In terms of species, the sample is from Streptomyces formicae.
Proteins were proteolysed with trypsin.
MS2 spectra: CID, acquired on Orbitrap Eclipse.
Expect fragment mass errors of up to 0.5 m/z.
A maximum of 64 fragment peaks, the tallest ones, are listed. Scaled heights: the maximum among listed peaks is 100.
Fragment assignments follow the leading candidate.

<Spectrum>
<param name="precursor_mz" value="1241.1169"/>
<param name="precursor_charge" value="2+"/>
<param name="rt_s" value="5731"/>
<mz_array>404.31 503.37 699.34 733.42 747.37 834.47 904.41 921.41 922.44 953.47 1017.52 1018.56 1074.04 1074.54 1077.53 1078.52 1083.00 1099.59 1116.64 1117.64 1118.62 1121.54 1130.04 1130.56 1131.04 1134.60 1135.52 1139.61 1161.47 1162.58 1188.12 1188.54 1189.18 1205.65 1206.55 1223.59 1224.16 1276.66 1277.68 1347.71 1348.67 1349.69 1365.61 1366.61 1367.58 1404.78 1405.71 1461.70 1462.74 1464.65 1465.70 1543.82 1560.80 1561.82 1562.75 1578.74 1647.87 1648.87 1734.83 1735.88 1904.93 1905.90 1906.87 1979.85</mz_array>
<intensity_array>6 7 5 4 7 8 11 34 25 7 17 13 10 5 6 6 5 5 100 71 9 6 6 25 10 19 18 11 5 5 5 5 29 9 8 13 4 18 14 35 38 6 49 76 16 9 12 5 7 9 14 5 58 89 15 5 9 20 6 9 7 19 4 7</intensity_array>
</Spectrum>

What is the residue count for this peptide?
22 amino acid residues.

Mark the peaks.
404.31: b1 | 503.37: b2 | 733.42: b4 | 747.37: y7 | 834.47: y8 | 904.41: b6 | 921.41: y9 | 922.44: y9 M+1 | 1017.52: b7 | 1018.56: b7 M+1 | 1077.53: y11 | 1099.59: b8-NH3 | 1116.64: b8 | 1117.64: b8 M+1 | 1134.60: y12 | 1205.65: y13 | 1206.55: y13 M+1 | 1276.66: b9 | 1277.68: b9 M+1 | 1347.71: b10 | 1365.61: y14 | 1404.78: b11 | 1461.70: b12 | 1464.65: y15 | 1543.82: b13-NH3 | 1560.80: b13 | 1647.87: b14 | 1734.83: b15 | 1904.93: b17

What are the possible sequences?
[TMTpro]-VVDDGNLVC[Carbamidomethyl]AGGVSSGIDGSLW 0.99

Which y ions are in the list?
y7, y8, y9, y11, y12, y13, y14 and y15.

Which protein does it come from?
ThiJ/PfpI family protein (KY5_7926c, A0A291QN69), residues 182 to 203.

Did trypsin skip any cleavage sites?
Count: 0.

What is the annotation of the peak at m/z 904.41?
At m/z 904.41 the ion is b6, which denotes the first 6 residues (VVDDGN), charge 1+.